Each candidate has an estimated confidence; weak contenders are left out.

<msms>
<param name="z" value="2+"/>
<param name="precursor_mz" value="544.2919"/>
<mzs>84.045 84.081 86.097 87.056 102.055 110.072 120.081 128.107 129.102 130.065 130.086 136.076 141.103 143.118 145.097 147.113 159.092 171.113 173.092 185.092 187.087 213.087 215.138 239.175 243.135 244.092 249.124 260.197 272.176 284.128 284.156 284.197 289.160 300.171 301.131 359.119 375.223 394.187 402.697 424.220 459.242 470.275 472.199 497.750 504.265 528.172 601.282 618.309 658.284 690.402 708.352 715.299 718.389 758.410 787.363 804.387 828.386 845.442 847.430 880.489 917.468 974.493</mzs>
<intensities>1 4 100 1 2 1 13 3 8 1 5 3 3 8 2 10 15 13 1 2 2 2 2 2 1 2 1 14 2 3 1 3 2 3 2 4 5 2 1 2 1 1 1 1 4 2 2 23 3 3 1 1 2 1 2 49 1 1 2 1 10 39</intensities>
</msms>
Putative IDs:
1. LGLWNEDLK	0.99
Modifications: none; Molecular formula: C50H78N12O15; Error: -1.6 ppm; Explained intensity: 84%; Measured neutral mass: 1086.569 Da
Matched peaks:
  84.045 E-H2O immonium
  84.081 K-NH3 immonium
  86.097 L/I immonium
  87.056 N immonium
  102.055 E immonium
  129.102 y1-H2O
  130.086 y1-NH3
  143.118 a2
  147.113 y1
  159.092 W immonium
  171.113 b2
  244.092 int. NE
  260.197 y2
  272.176 int. LW-CO
  284.197 b3
  300.171 int. LW
  301.131 int. WN
  359.119 int. NED
  375.223 y3
  394.187 y6-NH3++
  402.697 y6++
  459.242 y7++
  470.275 b4
  472.199 int. NEDL
  504.265 y4
  601.282 y5-NH3
  618.309 y5
  787.363 y6-NH3
  804.387 y6
  828.386 b7
  917.468 y7
  974.493 y8

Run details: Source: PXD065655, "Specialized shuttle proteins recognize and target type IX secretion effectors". The analysed material came from Flavobacterium johnsoniae. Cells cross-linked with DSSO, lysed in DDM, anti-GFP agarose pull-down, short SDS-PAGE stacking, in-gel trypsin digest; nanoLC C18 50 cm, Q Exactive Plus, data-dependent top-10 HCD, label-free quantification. Sample conditions: strain: CJ1827 (streptomycin-resistant derivative of ATCC 17061); material: cell lysate; medium: Casitone Yeast Extract (CYE); extract: anti-GFP co-immunoprecipitation after DSSO cross-linking. Proteolytic enzyme: trypsin. Mass spectrometer used: Q Exactive Plus. Peaks come from MaxQuant's processed lists, in which most multiply charged fragments are given as 1+.